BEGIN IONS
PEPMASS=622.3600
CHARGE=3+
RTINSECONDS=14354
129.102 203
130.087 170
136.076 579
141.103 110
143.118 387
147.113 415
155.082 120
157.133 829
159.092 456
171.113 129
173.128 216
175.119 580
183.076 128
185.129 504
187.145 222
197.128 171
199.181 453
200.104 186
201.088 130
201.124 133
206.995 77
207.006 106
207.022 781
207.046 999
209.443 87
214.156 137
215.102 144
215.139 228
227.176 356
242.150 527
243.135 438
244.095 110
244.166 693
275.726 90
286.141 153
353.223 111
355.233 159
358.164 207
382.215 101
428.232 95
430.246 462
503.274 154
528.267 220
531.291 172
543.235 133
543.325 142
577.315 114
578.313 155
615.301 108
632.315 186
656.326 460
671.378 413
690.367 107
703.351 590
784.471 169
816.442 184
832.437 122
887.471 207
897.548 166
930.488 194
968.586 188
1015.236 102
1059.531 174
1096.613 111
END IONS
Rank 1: LEDVAQLQALLQIWPK, 99%
Theoretical neutral mass: 1864.0458 Da
Precursor error: +6.6 ppm
Explained intensity: 32%
Source protein: Phosphatidylinositol 4,5-bisphosphate 3-kinase catalytic subunit beta isoform (PIK3CB, P42338)
Location: 585-600
Protein's organism: Homo sapiens
Neutral mass: 1864.058 Da
Annotated peaks: 244.166 y2+ | 430.246 y3+ | 656.326 b6+ | 159.092 W immonium | 243.135 b2+ | 147.113 y1+ | 671.378 y5+ | 215.139 a2+ | 528.267 b5+ | 358.164 b3+ | 129.102 y1-H2O+ | 968.586 y8+ | 130.087 y1-NH3+ | 784.471 y6+ | 897.548 y7+ | 355.233 int LLQ | 286.141 int DVA | 543.325 y4+ | 428.232 int QIW

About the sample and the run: Sample origin: Homo sapiens. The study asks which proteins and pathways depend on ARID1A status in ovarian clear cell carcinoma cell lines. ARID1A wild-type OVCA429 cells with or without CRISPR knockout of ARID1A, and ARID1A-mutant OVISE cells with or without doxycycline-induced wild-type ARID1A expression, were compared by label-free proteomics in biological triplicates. Experimental condition: strain: OVISE; material: cultured cells; genotype: ARID1A mutant with tet-inducible wild-type ARID1A; treatment: doxycycline (ARID1A induction); dose: 1 µg/ml; time: 96 h; medium: RPMI 1640 with 10% fetal calf serum. The digesting enzyme was trypsin. Fragmentation mode: HCD.